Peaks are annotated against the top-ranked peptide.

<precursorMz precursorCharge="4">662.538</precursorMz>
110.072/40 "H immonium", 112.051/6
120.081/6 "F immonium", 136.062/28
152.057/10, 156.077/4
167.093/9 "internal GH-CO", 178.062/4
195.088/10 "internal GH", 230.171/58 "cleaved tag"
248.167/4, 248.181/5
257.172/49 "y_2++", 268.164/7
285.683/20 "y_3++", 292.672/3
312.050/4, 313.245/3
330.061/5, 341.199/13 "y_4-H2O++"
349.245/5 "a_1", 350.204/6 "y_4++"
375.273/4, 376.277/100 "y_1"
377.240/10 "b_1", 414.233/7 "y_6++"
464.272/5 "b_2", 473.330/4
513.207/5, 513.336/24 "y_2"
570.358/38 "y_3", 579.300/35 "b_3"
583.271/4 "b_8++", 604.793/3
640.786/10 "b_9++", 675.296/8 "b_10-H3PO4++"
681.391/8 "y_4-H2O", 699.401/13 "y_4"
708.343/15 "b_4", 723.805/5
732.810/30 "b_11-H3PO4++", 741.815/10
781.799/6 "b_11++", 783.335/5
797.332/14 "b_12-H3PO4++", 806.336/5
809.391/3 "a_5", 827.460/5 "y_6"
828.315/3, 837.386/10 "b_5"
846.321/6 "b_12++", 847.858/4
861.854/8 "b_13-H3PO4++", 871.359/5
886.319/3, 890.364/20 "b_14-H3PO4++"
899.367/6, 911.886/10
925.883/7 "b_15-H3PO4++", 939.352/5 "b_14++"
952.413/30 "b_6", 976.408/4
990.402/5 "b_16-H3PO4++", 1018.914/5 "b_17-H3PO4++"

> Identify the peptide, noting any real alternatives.
(+229.16)-FSDEEDGRDS(+79.97)DEEGAEGHK(+229.16) (confidence 99%)

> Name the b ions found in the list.
b1, b2, b3, b4, b5, b6, b8, b9, b11, b12 and b14.

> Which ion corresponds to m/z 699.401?
The m/z 699.401 peak is y_4, meaning the last 4 residues (EGHK), charge 1+.

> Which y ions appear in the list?
y1, y2, y3, y4 and y6.